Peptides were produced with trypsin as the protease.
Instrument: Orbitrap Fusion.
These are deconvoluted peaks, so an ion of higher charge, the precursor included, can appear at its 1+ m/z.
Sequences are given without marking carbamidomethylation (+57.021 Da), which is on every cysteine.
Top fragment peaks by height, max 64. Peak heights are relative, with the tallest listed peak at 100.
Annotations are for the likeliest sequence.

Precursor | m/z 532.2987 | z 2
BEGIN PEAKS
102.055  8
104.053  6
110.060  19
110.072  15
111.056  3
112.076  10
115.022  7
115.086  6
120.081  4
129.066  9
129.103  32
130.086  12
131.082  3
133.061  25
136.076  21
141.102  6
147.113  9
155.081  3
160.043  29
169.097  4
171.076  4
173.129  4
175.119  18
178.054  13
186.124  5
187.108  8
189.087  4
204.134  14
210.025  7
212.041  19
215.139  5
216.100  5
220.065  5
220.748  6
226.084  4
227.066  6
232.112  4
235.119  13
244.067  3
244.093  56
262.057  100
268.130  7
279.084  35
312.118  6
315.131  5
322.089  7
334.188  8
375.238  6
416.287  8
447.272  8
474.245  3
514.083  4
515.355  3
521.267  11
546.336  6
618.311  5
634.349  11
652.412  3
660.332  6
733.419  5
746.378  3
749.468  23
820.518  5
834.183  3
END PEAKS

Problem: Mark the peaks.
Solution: immonium H 110.072, y(1)-18 129.103, y(1)-17 130.086, y(1) 147.113, y(2)-18 186.124, y(2)-17 187.108, y(2) 204.134, a(2) 216.100, b(2)-18 226.084, b(2)-17 227.066, b(2) 244.093, b(3) 315.131, int. PHV 334.188, y(7)^2 375.238, y(4) 416.287, int. PHVL 447.272, y(5) 515.355, int. PHVLV 546.336, y(6) 652.412, y(7) 749.468

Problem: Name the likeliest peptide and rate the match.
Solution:
1) DQAPHVLVGK | very strong, 99%